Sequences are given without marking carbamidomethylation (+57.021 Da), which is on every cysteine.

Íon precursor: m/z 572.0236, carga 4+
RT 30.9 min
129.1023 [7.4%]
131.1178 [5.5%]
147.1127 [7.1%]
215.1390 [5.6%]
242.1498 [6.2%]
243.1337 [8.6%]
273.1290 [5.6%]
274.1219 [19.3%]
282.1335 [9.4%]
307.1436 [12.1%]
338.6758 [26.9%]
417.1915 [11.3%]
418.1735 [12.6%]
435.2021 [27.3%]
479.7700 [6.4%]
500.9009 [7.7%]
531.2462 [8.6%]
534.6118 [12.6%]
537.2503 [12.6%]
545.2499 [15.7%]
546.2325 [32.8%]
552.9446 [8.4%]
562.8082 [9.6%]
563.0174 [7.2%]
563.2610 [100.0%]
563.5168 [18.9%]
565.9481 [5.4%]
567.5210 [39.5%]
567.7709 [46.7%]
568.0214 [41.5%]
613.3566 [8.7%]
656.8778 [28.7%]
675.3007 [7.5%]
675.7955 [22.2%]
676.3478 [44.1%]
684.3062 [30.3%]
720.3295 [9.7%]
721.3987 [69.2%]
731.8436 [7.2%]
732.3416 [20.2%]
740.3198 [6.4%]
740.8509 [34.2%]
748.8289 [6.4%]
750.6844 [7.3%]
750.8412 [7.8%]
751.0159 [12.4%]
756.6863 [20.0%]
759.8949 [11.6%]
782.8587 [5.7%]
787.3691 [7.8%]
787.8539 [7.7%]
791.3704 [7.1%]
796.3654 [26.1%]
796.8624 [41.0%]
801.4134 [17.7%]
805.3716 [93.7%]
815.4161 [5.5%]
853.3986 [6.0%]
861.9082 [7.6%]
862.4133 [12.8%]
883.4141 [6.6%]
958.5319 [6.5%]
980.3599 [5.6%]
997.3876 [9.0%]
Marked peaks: 129.1023 -> y1-H2O | 147.1127 -> y1 | 215.1390 -> LE-CO internal | 242.1498 -> IQ internal | 243.1337 -> LE internal | 282.1335 -> y4++ | 307.1436 -> y2 | 338.6758 -> y5++ | 417.1915 -> y3-H2O | 418.1735 -> y3-NH3 | 435.2021 -> y3 | 537.2503 -> b13+++ | 545.2499 -> y4-H2O | 546.2325 -> y4-NH3 | 563.2610 -> y4 | 567.5210 -> parent-H2O++++ | 567.7709 -> parent-NH3++++ | 568.0214 -> parent-NH3++++ 13C | 675.3007 -> b11-H2O++ | 675.7955 -> b11-NH3++ | 676.3478 -> y5 | 684.3062 -> b11++ | 731.8436 -> b12-H2O++ | 732.3416 -> b12-NH3++ | 740.8509 -> b12++ | 759.8949 -> y12++ | 787.3691 -> y6-H2O | 796.3654 -> b13-H2O++ | 796.8624 -> b13-NH3++ | 815.4161 -> y13-H2O++ | 853.3986 -> b14-NH3++ | 861.9082 -> b14++ | 862.4133 -> b14++ 13C | 980.3599 -> b8-NH3 | 997.3876 -> b8
Possible sequences:
- QDHEQETEKLELEIQQCK	0.99
PTMs: only the fixed ones
Calculated mass: 2284.0641 Da
Explained intensity: 62%
Backbone bonds with an ion: 9 of 17
Measured neutral mass: 2284.065 Da

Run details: Conditions of this sample: run type: standard. Fragmentation: HCD. Source: synthetic peptides.